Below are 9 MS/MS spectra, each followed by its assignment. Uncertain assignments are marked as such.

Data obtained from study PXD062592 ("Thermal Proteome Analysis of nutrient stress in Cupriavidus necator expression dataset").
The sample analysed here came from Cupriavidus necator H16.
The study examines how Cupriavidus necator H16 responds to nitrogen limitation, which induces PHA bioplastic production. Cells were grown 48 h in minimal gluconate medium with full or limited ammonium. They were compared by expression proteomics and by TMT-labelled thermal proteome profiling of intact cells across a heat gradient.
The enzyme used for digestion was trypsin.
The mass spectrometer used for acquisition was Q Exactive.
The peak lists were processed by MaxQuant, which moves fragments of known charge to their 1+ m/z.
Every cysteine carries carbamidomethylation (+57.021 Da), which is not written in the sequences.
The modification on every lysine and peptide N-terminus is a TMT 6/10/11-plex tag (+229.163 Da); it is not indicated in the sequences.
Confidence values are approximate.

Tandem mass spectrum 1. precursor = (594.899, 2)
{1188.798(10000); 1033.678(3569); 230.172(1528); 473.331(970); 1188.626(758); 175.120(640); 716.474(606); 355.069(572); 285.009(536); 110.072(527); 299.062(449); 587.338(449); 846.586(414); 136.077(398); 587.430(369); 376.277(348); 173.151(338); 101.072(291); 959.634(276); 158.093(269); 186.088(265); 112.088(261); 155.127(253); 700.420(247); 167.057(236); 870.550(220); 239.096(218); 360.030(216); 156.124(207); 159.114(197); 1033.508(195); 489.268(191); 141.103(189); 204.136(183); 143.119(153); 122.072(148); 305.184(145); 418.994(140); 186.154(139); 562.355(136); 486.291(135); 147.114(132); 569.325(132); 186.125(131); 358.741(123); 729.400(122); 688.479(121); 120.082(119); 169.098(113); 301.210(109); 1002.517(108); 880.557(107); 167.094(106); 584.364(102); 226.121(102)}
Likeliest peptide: unidentified

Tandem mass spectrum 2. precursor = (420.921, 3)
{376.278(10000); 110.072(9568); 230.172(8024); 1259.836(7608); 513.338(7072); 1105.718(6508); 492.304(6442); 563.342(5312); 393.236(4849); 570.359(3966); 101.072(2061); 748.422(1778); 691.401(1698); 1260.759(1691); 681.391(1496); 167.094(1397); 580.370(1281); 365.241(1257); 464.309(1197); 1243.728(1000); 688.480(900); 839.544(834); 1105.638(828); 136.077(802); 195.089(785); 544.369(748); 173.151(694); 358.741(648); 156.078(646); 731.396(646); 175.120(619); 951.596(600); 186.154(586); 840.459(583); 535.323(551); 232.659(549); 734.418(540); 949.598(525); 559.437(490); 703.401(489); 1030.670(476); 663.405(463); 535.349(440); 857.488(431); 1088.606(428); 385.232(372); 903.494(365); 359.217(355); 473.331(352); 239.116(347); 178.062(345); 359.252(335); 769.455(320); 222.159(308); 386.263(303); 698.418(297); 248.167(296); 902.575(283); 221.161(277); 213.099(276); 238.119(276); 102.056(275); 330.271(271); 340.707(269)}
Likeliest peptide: YVAQGHK (99%)
Peaks accounted for: [(101.072, "Imm-Q"), (110.072, "Imm-H"), (136.077, "Imm-Y"), (167.094, "internal-GH-CO"), (195.089, "internal-GH"), (230.172, "cleaved tag"), (359.252, "y1-NH3"), (365.241, "a1"), (376.278, "y1"), (385.232, "y5^2+"), (393.236, "b1"), (464.309, "a2"), (492.304, "b2"), (513.338, "y2"), (535.349, "a3"), (563.342, "b3"), (570.359, "y3"), (663.405, "a4"), (681.391, "y4-NH3"), (691.401, "b4"), (698.418, "y4"), (731.396, "b5-NH3"), (748.422, "b5"), (769.455, "y5"), (1260.759, "precursor")]

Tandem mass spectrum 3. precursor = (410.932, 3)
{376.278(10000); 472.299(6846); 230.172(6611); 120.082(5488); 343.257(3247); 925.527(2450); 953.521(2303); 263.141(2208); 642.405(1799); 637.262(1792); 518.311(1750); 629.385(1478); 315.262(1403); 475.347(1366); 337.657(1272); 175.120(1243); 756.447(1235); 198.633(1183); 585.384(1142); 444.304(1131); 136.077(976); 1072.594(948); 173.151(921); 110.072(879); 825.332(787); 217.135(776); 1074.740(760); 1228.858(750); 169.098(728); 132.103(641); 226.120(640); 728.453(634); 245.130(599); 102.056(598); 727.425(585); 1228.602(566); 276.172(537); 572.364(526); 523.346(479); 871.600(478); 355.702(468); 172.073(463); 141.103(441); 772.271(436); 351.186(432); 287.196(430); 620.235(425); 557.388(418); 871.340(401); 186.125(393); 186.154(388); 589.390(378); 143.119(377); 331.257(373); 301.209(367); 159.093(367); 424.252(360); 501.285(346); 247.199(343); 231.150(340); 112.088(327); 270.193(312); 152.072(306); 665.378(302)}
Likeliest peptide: IEIGNVK (99%)
Peaks accounted for: [(102.056, "Imm-E"), (230.172, "cleaved tag"), (315.262, "a1"), (343.257, "b1"), (376.278, "y1"), (444.304, "a2"), (472.299, "b2"), (475.347, "y2"), (557.388, "a3"), (572.364, "y3-NH3"), (585.384, "b3"), (589.390, "y3"), (629.385, "y4-NH3"), (642.405, "b4"), (728.453, "a5"), (756.447, "b5")]

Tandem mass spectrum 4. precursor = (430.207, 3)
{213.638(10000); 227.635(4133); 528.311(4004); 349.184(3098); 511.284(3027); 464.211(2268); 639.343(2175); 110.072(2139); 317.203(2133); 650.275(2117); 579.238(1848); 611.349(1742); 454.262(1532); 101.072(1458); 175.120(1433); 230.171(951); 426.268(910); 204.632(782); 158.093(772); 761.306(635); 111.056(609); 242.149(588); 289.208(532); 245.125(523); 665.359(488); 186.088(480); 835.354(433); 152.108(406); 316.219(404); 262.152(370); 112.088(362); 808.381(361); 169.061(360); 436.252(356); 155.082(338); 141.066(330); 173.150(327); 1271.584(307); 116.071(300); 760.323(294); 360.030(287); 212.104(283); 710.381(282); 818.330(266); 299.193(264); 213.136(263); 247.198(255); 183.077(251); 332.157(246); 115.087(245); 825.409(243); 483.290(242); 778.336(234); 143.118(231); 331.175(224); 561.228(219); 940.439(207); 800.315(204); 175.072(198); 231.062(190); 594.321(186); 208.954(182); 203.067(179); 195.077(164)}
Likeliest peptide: SHGQADDSSR (99%)
Peaks accounted for: [(101.072, "Imm-Q"), (110.072, "Imm-H"), (112.088, "Imm-R-NH3"), (158.093, "y1-NH3"), (175.072, "internal-SS"), (175.120, "y1"), (186.088, "internal-GQ"), (203.067, "internal-DS"), (227.635, "b2^2+"), (230.171, "cleaved tag"), (231.062, "internal-DD"), (245.125, "y2-NH3"), (262.152, "y2"), (289.208, "a1"), (317.203, "b1"), (331.175, "y3-H2O"), (332.157, "y3-NH3"), (349.184, "y3"), (426.268, "a2"), (436.252, "b2-H2O"), (454.262, "b2"), (464.211, "y4"), (483.290, "a3"), (511.284, "b3"), (561.228, "y5-H2O"), (579.238, "y5"), (611.349, "a4"), (639.343, "b4"), (650.275, "y6"), (710.381, "b5"), (760.323, "y7-H2O"), (761.306, "y7-NH3"), (778.336, "y7"), (808.381, "b6-NH3"), (818.330, "y8-NH3"), (825.409, "b6"), (835.354, "y8"), (940.439, "b7")]

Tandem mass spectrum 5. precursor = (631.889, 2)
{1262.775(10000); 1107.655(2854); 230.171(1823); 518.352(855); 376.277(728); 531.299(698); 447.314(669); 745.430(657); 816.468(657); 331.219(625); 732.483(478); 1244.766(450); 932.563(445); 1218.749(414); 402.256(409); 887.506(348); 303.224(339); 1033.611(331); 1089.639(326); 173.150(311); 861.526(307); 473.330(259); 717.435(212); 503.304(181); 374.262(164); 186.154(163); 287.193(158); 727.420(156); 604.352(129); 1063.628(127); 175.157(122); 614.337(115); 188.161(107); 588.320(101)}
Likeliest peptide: TAETIAAK (99%)
Peaks accounted for: [(230.171, "cleaved tag"), (303.224, "a1"), (331.219, "b1"), (374.262, "a2"), (376.277, "y1"), (402.256, "b2"), (447.314, "y2"), (503.304, "a3"), (518.352, "y3"), (531.299, "b3"), (614.337, "b4-H2O"), (717.435, "a5"), (727.420, "b5-H2O"), (732.483, "y5"), (745.430, "b5"), (816.468, "b6"), (861.526, "y6"), (887.506, "b7"), (932.563, "y7"), (1262.775, "precursor")]

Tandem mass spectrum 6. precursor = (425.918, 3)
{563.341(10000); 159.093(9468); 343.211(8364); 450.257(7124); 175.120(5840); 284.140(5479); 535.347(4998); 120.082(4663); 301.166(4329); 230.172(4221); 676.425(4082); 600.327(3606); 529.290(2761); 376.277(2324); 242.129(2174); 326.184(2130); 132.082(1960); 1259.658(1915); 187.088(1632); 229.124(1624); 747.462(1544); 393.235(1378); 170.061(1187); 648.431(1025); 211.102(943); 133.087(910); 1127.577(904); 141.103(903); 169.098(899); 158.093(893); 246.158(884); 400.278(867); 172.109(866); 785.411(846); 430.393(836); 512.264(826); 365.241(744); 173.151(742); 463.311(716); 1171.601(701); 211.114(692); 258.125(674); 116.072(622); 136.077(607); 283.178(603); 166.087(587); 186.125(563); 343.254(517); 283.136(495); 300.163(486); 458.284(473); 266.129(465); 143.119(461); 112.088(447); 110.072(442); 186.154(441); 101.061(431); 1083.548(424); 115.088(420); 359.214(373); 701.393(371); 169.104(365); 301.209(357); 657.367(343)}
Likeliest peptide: YGLIAWPAR (99%)
Peaks accounted for: [(112.088, "Imm-R-NH3"), (136.077, "Imm-Y"), (141.103, "internal-PA-CO"), (158.093, "y1-NH3"), (159.093, "Imm-W"), (169.098, "internal-PA"), (172.109, "y3^2+"), (175.120, "y1"), (230.172, "cleaved tag"), (246.158, "y2"), (258.125, "internal-AW"), (284.140, "internal-WP"), (326.184, "y3-NH3"), (343.211, "y3"), (365.241, "a1"), (393.235, "b1"), (450.257, "b2"), (512.264, "y4-NH3"), (529.290, "y4"), (535.347, "a3"), (563.341, "b3"), (600.327, "y5"), (648.431, "a4"), (676.425, "b4"), (747.462, "b5")]

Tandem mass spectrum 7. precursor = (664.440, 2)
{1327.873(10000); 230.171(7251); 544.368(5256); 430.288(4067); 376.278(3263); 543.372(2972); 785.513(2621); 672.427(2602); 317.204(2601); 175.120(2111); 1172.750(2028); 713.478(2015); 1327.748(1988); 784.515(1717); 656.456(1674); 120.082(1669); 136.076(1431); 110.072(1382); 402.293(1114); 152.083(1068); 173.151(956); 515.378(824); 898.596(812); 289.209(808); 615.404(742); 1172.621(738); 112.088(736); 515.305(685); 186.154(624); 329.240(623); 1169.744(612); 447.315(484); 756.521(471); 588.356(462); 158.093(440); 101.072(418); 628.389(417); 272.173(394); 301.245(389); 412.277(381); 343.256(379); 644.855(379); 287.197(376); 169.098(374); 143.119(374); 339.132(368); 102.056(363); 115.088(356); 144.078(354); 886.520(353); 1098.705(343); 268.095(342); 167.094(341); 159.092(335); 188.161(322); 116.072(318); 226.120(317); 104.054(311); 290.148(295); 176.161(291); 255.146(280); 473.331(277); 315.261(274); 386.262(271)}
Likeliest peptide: SLILGAPAK (99%)
Peaks accounted for: [(169.098, "internal-AP"), (226.120, "internal-GAP"), (230.171, "cleaved tag"), (289.209, "a1"), (317.204, "b1"), (376.278, "y1"), (402.293, "a2"), (412.277, "b2-H2O"), (430.288, "b2"), (447.315, "y2"), (515.378, "a3"), (543.372, "b3"), (544.368, "y3"), (615.404, "y4"), (656.456, "b4"), (672.427, "y5"), (713.478, "b5"), (756.521, "a6"), (784.515, "b6"), (785.513, "y6"), (898.596, "y7"), (1327.873, "precursor")]

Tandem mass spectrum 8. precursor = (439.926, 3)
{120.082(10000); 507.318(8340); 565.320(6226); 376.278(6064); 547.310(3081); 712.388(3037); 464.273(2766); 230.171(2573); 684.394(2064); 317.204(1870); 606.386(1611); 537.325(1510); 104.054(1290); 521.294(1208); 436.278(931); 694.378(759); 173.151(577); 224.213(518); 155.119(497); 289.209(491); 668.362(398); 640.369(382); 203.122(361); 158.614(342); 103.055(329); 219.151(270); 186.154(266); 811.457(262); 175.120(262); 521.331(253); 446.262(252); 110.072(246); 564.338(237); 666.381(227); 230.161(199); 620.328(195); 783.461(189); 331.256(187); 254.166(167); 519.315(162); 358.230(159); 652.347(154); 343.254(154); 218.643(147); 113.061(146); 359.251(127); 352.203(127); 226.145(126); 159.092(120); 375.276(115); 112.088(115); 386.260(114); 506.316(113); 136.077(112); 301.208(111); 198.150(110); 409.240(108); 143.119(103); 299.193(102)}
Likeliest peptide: SFTFVMK (99%)
Peaks accounted for: [(104.054, "Imm-M"), (120.082, "Imm-F"), (230.171, "cleaved tag"), (254.166, "y2^2+"), (289.209, "a1"), (317.204, "b1"), (359.251, "y1-NH3"), (376.278, "y1"), (436.278, "a2"), (446.262, "b2-H2O"), (464.273, "b2"), (507.318, "y2"), (537.325, "a3"), (547.310, "b3-H2O"), (565.320, "b3"), (606.386, "y3"), (684.394, "a4"), (694.378, "b4-H2O"), (712.388, "b4"), (783.461, "a5"), (811.457, "b5")]

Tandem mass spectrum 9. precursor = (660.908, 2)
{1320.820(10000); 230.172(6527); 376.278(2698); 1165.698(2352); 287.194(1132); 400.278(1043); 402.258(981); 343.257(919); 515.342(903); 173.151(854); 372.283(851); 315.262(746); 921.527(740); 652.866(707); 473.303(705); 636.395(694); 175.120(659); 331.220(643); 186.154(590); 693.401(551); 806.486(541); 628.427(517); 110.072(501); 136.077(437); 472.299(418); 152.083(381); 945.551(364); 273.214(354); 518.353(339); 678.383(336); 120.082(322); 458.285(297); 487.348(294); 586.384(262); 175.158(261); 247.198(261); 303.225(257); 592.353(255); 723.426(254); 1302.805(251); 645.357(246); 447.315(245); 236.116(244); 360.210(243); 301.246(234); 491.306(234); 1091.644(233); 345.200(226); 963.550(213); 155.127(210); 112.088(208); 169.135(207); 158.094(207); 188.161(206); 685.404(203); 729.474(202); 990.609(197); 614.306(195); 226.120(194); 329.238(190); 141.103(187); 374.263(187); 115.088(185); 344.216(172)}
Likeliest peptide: TAILTTDK (99%)
Peaks accounted for: [(230.172, "cleaved tag"), (303.225, "a1"), (331.220, "b1"), (374.263, "a2"), (376.278, "y1"), (402.258, "b2"), (487.348, "a3"), (491.306, "y2"), (515.342, "b3"), (592.353, "y3"), (628.427, "b4"), (693.401, "y4"), (729.474, "b5"), (806.486, "y5"), (945.551, "b7"), (990.609, "y7"), (1320.820, "precursor")]